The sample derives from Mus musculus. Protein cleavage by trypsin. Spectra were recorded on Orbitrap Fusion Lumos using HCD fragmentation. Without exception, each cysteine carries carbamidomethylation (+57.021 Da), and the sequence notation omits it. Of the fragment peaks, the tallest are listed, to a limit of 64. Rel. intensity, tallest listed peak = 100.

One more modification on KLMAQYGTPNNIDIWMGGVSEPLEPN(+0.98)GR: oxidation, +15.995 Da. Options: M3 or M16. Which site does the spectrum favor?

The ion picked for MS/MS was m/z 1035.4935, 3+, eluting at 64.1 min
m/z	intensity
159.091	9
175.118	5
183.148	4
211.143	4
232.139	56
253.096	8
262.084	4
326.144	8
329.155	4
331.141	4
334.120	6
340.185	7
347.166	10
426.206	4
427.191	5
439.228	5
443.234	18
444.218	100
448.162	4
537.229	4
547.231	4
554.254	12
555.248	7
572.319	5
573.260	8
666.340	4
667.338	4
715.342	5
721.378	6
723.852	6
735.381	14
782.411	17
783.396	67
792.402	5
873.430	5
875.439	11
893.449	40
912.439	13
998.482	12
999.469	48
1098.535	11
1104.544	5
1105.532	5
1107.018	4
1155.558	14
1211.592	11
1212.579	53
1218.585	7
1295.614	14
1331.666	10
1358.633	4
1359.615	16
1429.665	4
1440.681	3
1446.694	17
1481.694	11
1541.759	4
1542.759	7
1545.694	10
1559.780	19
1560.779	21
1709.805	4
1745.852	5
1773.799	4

The ion evidence from b8 at 893.449, b13 at 1446.694 and b14 at 1559.780 matches a modified M16 and not a modification on M3. M16 is the site: KLMAQYGTPNNIDIWM(+15.99)GGVSEPLEPN(+0.98)GR.

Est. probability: 99%
Matched peaks:
* 444.218 = y4
* 783.396 = y7
* 232.139 = y2
* 1212.579 = y12
* 999.469 = y9
* 893.449 = b8
* 1560.779 = b14 13C
* 1559.780 = b14
* 1446.694 = b13
* 1359.615 = y13
* 1295.614 = y13-CH4SO
* 1155.558 = y11
* 735.381 = b6
* 912.439 = y8
* 554.254 = internal-PNNID
* 1098.535 = y10
* 1481.694 = y14-CH4SO
* 875.439 = b8-H2O
* 1545.694 = y14
* 347.166 = y3
* 1331.666 = b12
* 159.091 = Imm-W
* 326.144 = internal-PNN
* 573.260 = y5
* 1218.585 = b11
* 340.185 = internal-EPL
* 1542.759 = b14-NH3
* 555.248 = y5-H2O
* 334.120 = internal-WM(+15.99)
* 723.852 = b13++
* 715.342 = b13-NH3++
* 427.191 = y4-NH3
* 873.430 = b15++
* 792.402 = b7
* 572.319 = b5
* 1745.852 = b15
* 1104.544 = b10
* 175.118 = y1
* 439.228 = internal-PNNI
* 1429.665 = b13-NH3
* 329.155 = y3-H2O
* 1773.799 = y16
* 1709.805 = y16-CH4SO
* 426.206 = y4-H2O
* 183.148 = internal-PL-CO
* 667.338 = internal-PNNIDI
* 211.143 = internal-PL
* 262.084 = internal-M(+15.99)GG
* 666.340 = b12++
* 448.162 = internal-WM(+15.99)GG
* 1541.759 = b14-H2O
* 331.141 = internal-MAQ